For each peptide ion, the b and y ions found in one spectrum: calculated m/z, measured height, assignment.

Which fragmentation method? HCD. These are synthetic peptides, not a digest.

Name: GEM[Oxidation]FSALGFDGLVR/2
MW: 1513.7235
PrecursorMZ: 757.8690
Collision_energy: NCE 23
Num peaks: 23
175.119 9 y1
187.071 3 b2
274.187 7 y2
334.107 35 b3
387.271 2 y3
444.293 11 y4
481.175 11 b4
559.320 15 y5
568.207 15 b5
639.244 20 b6
664.837 27 y12^2
706.388 17 y6
752.328 32 b7
763.410 100 y7
809.350 6 b8
876.494 41 y8
947.531 25 y9
956.418 4 b9
1034.563 24 y10
1071.445 1 b10
1181.631 16 y11
1241.551 2 b12
1340.619 2 b13

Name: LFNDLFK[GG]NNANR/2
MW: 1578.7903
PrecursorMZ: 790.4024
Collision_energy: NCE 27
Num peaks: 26
175.119 14 y1
261.160 31 b2
289.162 14 y2
360.199 12 y3
375.203 9 b3
415.715 1 y6^2
474.242 18 y4
489.249 6 y7^2
490.230 42 b4
545.791 9 y8^2
588.285 63 y5
603.314 22 b5
660.326 45 y10^2
733.860 39 y11^2
750.382 8 b6
830.423 72 y6
977.491 100 y7
992.520 14 b7
1090.575 32 y8
1106.563 3 b8
1205.602 29 y9
1220.606 3 b9
1291.643 2 b10
1319.645 34 y10
1405.686 2 b11
1466.714 2 y11

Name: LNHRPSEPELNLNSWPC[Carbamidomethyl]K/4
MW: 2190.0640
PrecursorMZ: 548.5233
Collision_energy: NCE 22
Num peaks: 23
147.113 2 y1
228.134 7 b2
295.641 1 y4^2
307.143 2 y2
404.196 57 y3
417.714 4 b7^2
452.721 4 y7^2
466.241 1 b8^2
467.581 5 b12^3
505.595 3 b13^3
521.294 2 b4
530.762 31 b9^2
534.606 14 b14^3
587.304 25 b10^2
590.276 11 y4
644.326 100 b11^2
677.308 26 y5
700.868 23 b12^2
757.889 11 b13^2
791.350 25 y6
801.405 13 b14^2
834.422 3 b7
904.435 1 y7

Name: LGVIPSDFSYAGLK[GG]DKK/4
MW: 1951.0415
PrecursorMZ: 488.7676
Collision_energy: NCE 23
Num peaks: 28
147.113 3 y1
171.113 5 b2
270.181 44 b3
275.208 8 y2
346.198 2 y8^3
375.208 4 y9^3
383.265 36 b4
390.235 1 y3
401.743 7 y6^2
424.231 17 y10^3
437.261 21 y7^2
462.574 1 y11^3
480.318 7 b5
518.793 40 y8^2
523.935 35 y13^3
561.630 4 y14^3
562.309 100 y9^2
567.350 2 b6
635.843 59 y10^2
682.377 26 b7
693.357 51 y11^2
736.873 27 y12^2
785.399 16 y13^2
802.478 5 y6
829.445 3 b8
841.941 2 y14^2
873.515 4 y7
916.477 1 b9

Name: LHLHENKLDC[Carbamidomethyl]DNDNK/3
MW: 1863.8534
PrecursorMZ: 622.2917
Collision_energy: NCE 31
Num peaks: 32
147.113 14 y1
251.150 100 b2
261.156 40 y2
364.234 29 b3
372.693 2 b6^2
376.183 3 y3
436.741 13 b7^2
490.226 9 y4
493.283 7 b8^2
501.293 5 b4
550.796 7 b9^2
561.248 2 y9^2
605.253 6 y5
618.270 4 y10^2
630.336 4 b5
630.811 2 b10^2
682.791 3 y11^2
688.325 5 b11^2
744.379 4 b6
751.320 32 y12^2
765.283 13 y6
802.860 16 b13^2
807.862 34 y13^2
859.881 3 b14^2
872.474 3 b7
876.392 3 y14^2
880.310 22 y7
993.394 11 y8
1100.585 2 b9
1121.489 2 y9
1235.532 3 y10
1364.575 3 y11

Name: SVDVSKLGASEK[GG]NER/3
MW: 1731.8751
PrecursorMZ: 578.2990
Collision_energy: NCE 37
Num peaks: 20
175.119 12 y1
187.108 45 b2
302.135 18 b3
304.162 3 y2
418.204 8 y3
438.712 2 y6^2
559.283 3 y9^2
623.331 10 y10^2
658.346 2 b12^2
660.342 15 y4
666.847 14 y11^2
716.381 4 y12^2
773.895 10 y13^2
789.385 8 y5
876.417 24 y6
947.454 21 y7
1004.476 100 y8
1117.560 60 y9
1245.655 6 y10
1332.687 6 y11

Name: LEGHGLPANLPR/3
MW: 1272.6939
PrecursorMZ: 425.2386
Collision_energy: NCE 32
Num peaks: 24
136.589 2 y2^2
175.119 24 y1
193.132 1 y3^2
219.111 4 b4^2
243.134 4 b2
247.622 3 b5^2
272.172 65 y2
304.164 2 b6^2
334.198 31 y6^2
352.690 4 b7^2
385.256 27 y3
437.214 5 b4
487.780 6 y9^2
494.236 47 b5
499.299 100 y4
516.291 2 y10^2
570.336 62 y5
580.812 3 y11^2
607.320 58 b6
667.389 65 y6
775.410 6 b8
780.473 3 y7
837.494 12 y8
889.453 5 b9

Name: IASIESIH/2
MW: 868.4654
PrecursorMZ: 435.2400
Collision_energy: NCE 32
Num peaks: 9
156.077 100 y1
185.128 40 b2
269.161 20 y2
272.160 7 b3
356.193 21 y3
485.235 27 y4
598.320 10 y5
685.352 45 y6
756.389 35 y7

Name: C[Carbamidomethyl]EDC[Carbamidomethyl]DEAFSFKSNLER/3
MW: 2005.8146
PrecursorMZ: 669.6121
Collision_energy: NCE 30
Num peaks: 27
175.119 15 y1
290.081 29 b2
304.162 4 y2
373.711 9 y6^2
405.107 23 b3
417.246 2 y3
447.246 7 y7^2
490.762 17 y8^2
531.289 7 y4
564.296 14 y9^2
599.814 24 y10^2
618.321 42 y5
664.336 20 y11^2
680.165 4 b5
721.849 33 y12^2
746.416 24 y6
801.865 40 y13^2
809.208 4 b6
859.378 100 y14^2
880.245 4 b7
893.484 17 y7
923.899 18 y15^2
980.516 29 y8
1127.584 19 y9
1198.621 9 y10
1327.664 2 y11
1442.691 1 y12

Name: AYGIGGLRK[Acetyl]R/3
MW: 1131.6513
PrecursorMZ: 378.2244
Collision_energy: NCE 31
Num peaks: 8
175.119 4 y1
235.108 3 b2
345.224 2 y2
364.730 9 y6^2
421.272 6 y7^2
449.783 100 y8^2
531.314 24 y9^2
728.453 2 y6

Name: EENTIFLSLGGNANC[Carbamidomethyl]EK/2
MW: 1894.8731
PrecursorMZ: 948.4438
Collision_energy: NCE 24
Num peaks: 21
147.113 3 y1
373.135 7 b3
436.186 5 y3
474.183 20 b4
550.229 10 y4
587.267 14 b5
621.266 3 y5
734.336 12 b6
735.309 3 y6
792.331 15 y7
819.401 3 y15^2
847.420 7 b7
849.352 71 y8
934.452 7 b8
962.436 27 y9
1049.468 69 y10
1162.552 49 y11
1309.620 100 y12
1346.659 3 b13
1422.705 10 y13
1523.752 7 y14